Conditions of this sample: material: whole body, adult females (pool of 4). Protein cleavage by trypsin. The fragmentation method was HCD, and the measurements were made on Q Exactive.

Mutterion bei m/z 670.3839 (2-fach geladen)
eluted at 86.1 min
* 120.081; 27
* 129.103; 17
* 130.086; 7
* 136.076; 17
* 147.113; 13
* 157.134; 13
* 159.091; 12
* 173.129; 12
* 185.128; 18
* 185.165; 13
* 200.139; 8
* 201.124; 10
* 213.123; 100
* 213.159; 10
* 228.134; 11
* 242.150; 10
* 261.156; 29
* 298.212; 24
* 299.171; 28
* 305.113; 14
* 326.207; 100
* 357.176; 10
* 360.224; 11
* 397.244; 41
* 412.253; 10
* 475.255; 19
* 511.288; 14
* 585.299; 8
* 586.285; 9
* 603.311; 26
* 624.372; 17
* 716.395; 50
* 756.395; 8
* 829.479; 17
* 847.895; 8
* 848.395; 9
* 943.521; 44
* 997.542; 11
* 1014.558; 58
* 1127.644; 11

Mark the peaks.
129.103 = y(1)-H2O, 130.086 = y(1)-NH3, 147.113 = y(1), 185.128 = a(2), 185.165 = internal-VI-CO, 200.139 = internal-NI-CO, 213.123 = b(2), 213.159 = internal-VI, 228.134 = internal-NI, 242.150 = internal-IQ, 261.156 = y(2), 298.212 = a(3), 299.171 = internal-IAN, 326.207 = b(3), 357.176 = internal-IQD, 360.224 = y(3), 397.244 = b(4), 412.253 = internal-IANI, 475.255 = y(4), 511.288 = b(5), 585.299 = y(5)-H2O, 586.285 = y(5)-NH3, 603.311 = y(5), 624.372 = b(6), 716.395 = y(6), 829.479 = y(7), 943.521 = y(8), 1014.558 = y(9), 1127.644 = y(10)

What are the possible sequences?
[Acetyl]-AVIANIIQDVNK, 99%

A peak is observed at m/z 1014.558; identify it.
m/z 1014.558 is labelled y(9), which refers to the last 9 residues (ANIIQDVNK), charge 1+.

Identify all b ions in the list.
b2, b3, b4, b5 and b6.

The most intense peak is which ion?
The ion at m/z 213.123 is b(2), corresponding to the first 2 residues (AV), charge 1+.

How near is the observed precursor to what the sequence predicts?
The calculated m/z is 670.3826, so the error is +1.9 ppm.